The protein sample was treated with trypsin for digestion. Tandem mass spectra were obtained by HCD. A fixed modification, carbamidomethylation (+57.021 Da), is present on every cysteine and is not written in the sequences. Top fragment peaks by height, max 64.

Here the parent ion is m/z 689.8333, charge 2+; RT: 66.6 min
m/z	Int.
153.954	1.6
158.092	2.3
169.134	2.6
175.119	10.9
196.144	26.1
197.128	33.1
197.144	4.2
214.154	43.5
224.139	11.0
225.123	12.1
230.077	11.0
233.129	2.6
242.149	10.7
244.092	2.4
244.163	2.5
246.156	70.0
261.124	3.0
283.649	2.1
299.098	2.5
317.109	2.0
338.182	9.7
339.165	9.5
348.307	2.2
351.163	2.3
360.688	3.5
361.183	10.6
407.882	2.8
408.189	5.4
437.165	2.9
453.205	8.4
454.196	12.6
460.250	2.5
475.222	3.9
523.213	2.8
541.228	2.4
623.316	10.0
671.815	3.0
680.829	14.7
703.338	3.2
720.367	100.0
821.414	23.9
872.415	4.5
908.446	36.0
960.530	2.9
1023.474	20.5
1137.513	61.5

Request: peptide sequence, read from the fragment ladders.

For the precursor at m/z 689.8333 in charge state 2+, the neutral mass is 1377.652 Da.

We read the y series from the C-terminus, starting from water plus a proton (19.018):
y1 175.119: +156.101 = R
y2 246.156: +71.037 = A
y3 361.183: +115.027 = D
y4 460.250: +99.067 = V
y5 623.316: +163.066 = Y
y6 720.367: +97.051 = P
y7 821.414: +101.047 = T
y8 908.446: +87.032 = S
y9 1023.474: +115.028 = D
y10 1137.513: +114.039 = N
Difference between MH+ and the last y ion: 241.15 = a gap (could be L/I + Q, in either order)

So far the sequence reads {241.15}NDSTPYVDAR, with masses in place of the unread parts.

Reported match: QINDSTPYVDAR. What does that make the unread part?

241.15: QI, 241.143 by calculation
Calculated mass 1377.652 Da; observed 1377.652 Da.

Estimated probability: 99%
Ion assignments: 158.09: y1-NH3, 175.12: y1, 214.15: a2, 224.14: b2-H2O, 225.12: b2-NH3, 230.08: internal ND, 233.13: internal PY-CO, 242.15: b2, 246.16: y2, 261.12: internal PY, 299.10: internal NDS-H2O, 317.11: internal NDS, 338.18: b3-H2O, 339.17: b3-NH3, 360.69: y6++, 361.18: y3, 453.21: b4-H2O, 454.20: b4-NH3, 460.25: y4, 475.22: internal PYVD, 541.23: b5-NH3, 623.32: y5, 680.83: parent-H2O++, 703.34: y6-NH3, 720.37: y6, 821.41: y7, 908.45: y8, 1023.47: y9, 1137.51: y10